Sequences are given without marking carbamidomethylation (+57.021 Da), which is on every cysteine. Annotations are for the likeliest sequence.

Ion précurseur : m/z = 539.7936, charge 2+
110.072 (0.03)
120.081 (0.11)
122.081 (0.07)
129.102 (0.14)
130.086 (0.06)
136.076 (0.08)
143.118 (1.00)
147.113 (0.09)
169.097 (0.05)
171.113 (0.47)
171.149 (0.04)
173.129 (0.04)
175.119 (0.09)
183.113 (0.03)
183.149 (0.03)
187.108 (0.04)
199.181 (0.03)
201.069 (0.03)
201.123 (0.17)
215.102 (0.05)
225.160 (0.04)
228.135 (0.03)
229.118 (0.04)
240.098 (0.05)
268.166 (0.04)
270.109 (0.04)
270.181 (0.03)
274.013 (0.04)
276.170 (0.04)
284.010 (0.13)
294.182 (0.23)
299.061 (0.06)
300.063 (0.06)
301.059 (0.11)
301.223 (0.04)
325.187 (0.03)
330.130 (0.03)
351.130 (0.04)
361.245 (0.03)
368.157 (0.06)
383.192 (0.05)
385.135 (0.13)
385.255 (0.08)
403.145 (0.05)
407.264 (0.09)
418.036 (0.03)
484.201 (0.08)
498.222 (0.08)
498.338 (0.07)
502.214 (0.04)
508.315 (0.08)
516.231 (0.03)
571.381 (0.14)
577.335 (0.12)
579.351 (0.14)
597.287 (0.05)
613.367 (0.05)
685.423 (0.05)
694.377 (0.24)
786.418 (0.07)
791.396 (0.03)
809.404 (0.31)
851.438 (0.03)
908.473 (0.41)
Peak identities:
y1 +K 147.113
y2 +F 294.182
y3 +I 407.264
y4 +T 508.315
y5 +A 579.351
y6 +D 694.377
y7 +N(deam) 809.404
y8 +V 908.473
b2 +AV 171.113
b3 +V 270.181
y1-H2O 129.102
y1-NH3 130.086
y2-H2O 276.170
y7-H2O 791.396
a2 143.118
VN(deam)-CO internal 187.108
VN(deam) internal 215.102
VN(deam)D internal 330.130
N(deam)DAT internal 403.145
imm(F) 120.081
Shortlist:
1. AVVN(deam)DATIFK (prob. 0.99)
Formula: C49H79N11O16; Monoisotopic mass: 1077.5706 Da; Backbone bonds with an ion: 8 of 9; Protein: Cullin-5 (CUL5, Q93034); Position in protein: 375-384; Species: Homo sapiens; Observed mass: 1077.573 Da; Residues the ladder does not order: A1-V2

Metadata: organism=Homo sapiens. For digestion, trypsin was used. Fragment ions were generated by HCD.